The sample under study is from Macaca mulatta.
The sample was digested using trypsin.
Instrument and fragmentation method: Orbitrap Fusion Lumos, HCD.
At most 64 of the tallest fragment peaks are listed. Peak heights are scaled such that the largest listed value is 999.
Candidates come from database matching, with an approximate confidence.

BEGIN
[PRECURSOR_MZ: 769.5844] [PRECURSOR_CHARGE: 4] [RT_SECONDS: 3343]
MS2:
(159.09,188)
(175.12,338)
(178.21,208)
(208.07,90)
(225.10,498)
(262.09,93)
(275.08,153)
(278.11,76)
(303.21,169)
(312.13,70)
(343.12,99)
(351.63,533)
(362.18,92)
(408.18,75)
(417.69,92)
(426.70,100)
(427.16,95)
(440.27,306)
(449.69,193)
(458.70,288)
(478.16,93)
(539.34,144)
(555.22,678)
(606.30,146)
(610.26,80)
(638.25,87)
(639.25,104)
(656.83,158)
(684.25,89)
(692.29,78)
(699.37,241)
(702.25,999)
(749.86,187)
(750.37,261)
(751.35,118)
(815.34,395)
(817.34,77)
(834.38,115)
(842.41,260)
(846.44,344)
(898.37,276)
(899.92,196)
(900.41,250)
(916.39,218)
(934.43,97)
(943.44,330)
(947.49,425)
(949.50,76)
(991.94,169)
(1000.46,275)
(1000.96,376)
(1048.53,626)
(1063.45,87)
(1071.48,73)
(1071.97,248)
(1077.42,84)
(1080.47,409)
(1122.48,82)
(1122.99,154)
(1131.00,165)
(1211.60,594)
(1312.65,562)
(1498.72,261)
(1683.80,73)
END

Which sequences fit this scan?
SHSDQM[Oxidation]LTC[Carbamidomethyl]NSDGQWTYTTFC[Carbamidomethyl]VHKR
Certainty: firm, 99%
Other candidates: -

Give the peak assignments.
{"159.09": "immonium W", "175.12": "y1", "225.10": "b2", "262.09": "internal TC[Carbamidomethyl]", "275.08": "internal C[Carbamidomethyl]N", "278.11": "b5++", "303.21": "y2", "312.13": "b3", "343.12": "b6-NH3++", "351.63": "b6++", "362.18": "internal M[Oxidation]LT", "408.18": "b7++", "427.16": "b4", "440.27": "y3", "449.69": "b8-H2O++", "458.70": "b8++", "478.16": "internal SDQM[Oxidation]", "539.34": "y4", "555.22": "b5", "606.30": "y9++", "638.25": "b6-CH4SO", "639.25": "b11++", "656.83": "y10++", "684.25": "b6-H2O", "699.37": "y5", "702.25": "b6", "749.86": "y11++", "750.37": "y11++ isotope", "815.34": "b7", "842.41": "y13++", "846.44": "y6", "898.37": "b8-H2O", "899.92": "y14++", "916.39": "b8", "934.43": "y15-H2O++", "943.44": "y15++", "947.49": "y7", "991.94": "y16-NH3++", "1000.46": "y16++", "1000.96": "y16++ isotope", "1048.53": "y8", "1071.48": "y17-H2O++", "1071.97": "y17-NH3++", "1080.47": "y17++", "1122.48": "y18-NH3++", "1131.00": "y18++", "1211.60": "y9", "1312.65": "y10", "1498.72": "y11", "1683.80": "y13"}

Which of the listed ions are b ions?
b2, b3, b4, b5, b6, b7, b8 and b11.

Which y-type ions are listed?
y1, y2, y3, y4, y5, y6, y7, y8, y9, y10, y11, y13, y14, y15, y16, y17 and y18.